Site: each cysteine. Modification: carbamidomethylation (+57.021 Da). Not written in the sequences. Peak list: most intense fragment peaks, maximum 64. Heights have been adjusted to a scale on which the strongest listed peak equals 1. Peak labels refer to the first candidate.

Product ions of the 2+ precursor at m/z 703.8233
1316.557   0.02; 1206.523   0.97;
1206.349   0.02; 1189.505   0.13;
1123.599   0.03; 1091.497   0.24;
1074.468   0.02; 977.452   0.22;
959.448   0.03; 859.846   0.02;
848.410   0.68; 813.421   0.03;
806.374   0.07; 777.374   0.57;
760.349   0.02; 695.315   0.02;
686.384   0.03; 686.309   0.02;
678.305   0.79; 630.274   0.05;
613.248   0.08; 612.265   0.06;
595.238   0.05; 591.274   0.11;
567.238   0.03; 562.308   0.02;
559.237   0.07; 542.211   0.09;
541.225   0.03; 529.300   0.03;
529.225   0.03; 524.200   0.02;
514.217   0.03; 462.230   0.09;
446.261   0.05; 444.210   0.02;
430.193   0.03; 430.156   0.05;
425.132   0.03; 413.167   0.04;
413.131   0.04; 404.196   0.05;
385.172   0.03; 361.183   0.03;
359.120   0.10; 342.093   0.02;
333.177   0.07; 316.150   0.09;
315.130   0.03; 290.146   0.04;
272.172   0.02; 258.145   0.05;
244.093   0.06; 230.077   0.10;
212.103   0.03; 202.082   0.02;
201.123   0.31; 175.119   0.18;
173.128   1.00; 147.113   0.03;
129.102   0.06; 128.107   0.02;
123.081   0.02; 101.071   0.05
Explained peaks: y1 at 175.119, y2 at 290.146, y3 at 361.183, y4 at 462.230, y5 at 591.274, y6 at 678.305, y7 at 777.374, y8 at 848.410, y9 at 977.452, y10 at 1091.497, y11 at 1206.523, b2 at 201.123, b3 at 316.150, b4 at 430.193, b5 at 559.237, b6 at 630.274, y7-NH3 at 760.349, y9-H2O at 959.448, y10-NH3 at 1074.468, y11-NH3 at 1189.505, b4-NH3 at 413.167, b5-H2O at 541.225, b5-NH3 at 542.211, b6-H2O at 612.265, b6-NH3 at 613.248, a2 at 173.128, precursor-NH3++ at 695.315, DN-CO internal at 202.082, DN internal at 230.077, NE internal at 244.093, AVS internal at 258.145, NEA internal at 315.130, DNE internal at 359.120, DNEA internal at 430.156
Top hit: TVDNEAVSETADR
Certainty: 0.99
Modified residues: none
Share of listed intensity explained: 87%
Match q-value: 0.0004
Protein match: PWWP domain-containing protein (LOC107812444, A0A1S4BVY5)
Order not shown by the fragments: T1-V2

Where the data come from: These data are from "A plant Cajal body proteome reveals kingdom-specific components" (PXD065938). The sample analysed here came from Nicotiana benthamiana. Sample details: material: leaf nuclear fractions and isolated Cajal bodies; extract: fluorescence-activated sorted nuclei and particles, crosslink reversed; method: label-free, Orbitrap Exploris 480, top20 HCD; pooled peak list. The digest was prepared with trypsin. Processing: isotope clusters collapsed and converted to charge 1; other peaks left as measured.